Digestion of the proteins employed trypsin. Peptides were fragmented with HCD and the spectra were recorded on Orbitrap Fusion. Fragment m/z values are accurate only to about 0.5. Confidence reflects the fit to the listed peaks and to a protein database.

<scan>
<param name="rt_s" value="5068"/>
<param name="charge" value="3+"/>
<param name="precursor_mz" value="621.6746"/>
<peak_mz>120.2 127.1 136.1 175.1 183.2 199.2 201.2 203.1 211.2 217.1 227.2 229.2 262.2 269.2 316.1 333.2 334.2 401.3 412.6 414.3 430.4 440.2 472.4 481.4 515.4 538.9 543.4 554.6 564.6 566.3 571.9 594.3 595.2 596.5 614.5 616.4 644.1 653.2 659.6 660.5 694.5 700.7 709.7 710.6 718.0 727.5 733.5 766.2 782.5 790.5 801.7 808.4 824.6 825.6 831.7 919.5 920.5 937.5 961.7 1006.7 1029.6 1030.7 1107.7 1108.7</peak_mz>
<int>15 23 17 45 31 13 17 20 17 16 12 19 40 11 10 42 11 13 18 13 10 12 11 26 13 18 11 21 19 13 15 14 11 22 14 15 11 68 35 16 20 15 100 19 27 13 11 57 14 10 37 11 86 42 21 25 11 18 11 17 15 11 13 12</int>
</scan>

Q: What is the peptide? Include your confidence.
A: M[Oxidation]NAIIIDDHPLAIAAIR (prob. 99%)

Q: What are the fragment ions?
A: 120.2 [a1], 175.1 [y1], 262.2 [b2], 316.1 [b3-NH3], 333.2 [b3], 430.4 [y4], 481.4 [y9^2], 538.9 [y10^2], 543.4 [y5], 596.5 [y11^2 or y6-H2O], 614.5 [y6], 653.2 [y12^2], 709.7 [y13^2], 727.5 [y7], 766.2 [y14^2], 801.7 [y15^2], 824.6 [y8], 825.6 [y8 13C], 961.7 [y9]

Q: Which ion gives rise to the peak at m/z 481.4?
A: The peak at m/z 481.4 is the ion y9^2, which here means the last 9 residues (HPLAIAAIR), charge 2+.

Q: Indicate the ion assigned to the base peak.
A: At m/z 709.7 the ion is y13^2, which denotes the last 13 residues (IIDDHPLAIAAIR), charge 2+.

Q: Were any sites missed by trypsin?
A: None present.

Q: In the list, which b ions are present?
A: b2 and b3.